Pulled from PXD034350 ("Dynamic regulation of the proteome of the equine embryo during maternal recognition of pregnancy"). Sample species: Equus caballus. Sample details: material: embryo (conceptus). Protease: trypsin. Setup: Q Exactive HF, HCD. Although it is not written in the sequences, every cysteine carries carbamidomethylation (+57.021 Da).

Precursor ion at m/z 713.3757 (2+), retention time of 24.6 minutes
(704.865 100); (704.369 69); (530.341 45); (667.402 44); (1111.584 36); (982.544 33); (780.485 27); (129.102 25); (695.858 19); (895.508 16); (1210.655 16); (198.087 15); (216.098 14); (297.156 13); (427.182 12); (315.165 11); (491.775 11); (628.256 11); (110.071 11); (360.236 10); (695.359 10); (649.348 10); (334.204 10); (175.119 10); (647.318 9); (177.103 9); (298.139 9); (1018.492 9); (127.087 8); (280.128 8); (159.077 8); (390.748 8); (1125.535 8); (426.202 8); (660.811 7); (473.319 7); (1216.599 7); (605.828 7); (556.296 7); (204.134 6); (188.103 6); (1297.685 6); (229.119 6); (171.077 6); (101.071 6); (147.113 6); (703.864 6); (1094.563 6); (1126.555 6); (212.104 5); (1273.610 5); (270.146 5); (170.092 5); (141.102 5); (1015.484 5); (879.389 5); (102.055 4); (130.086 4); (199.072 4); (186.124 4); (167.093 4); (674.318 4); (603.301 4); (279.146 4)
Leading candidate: no confident match
Precursor neutral mass: 1424.737 Da